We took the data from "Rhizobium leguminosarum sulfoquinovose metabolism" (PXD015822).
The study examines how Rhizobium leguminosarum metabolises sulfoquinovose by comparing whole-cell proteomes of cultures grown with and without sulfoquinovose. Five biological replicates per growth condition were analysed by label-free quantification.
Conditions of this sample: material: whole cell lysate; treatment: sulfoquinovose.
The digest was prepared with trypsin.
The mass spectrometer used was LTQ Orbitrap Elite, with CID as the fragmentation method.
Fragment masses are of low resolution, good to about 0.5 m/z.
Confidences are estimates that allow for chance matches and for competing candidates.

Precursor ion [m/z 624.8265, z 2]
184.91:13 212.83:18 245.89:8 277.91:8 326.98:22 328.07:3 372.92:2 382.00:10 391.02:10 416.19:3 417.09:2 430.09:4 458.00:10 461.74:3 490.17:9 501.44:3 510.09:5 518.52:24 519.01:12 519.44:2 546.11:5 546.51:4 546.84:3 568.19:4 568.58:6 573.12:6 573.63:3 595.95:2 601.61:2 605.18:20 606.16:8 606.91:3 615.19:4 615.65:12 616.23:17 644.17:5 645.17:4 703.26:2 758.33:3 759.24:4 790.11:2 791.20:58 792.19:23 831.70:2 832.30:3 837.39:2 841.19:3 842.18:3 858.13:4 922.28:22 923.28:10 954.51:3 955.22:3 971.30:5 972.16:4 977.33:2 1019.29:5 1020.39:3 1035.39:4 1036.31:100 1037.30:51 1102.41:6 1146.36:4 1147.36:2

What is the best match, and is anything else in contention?
LVNMWDVIMK, 0.99

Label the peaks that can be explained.
a2: 184.91
b2: 212.83
y2: 277.91
b3: 326.98
y3: 391.02
a4: 430.09
b4: 458.00
y4: 490.17
y8^2: 518.52
y9^2: 568.19
y5: 605.18
y5 13C: 606.16
p-18^2: 615.65
b5: 644.17
b6: 759.24
y6: 791.20
y6 13C: 792.19
b7-17: 841.19
b7: 858.13
y7: 922.28
y7 13C: 923.28
b8: 971.30
b8 13C: 972.16
y8-17: 1019.29
y8-17 13C: 1020.39
y8: 1036.31
y8 13C: 1037.30
b9: 1102.41

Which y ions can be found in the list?
y2, y3, y4, y5, y6, y7, y8 and y9.

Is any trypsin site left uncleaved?
No missed sites.

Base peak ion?
The signal at m/z 1036.31 is annotated y8: the last 8 residues (NMWDVIMK), charge 1+.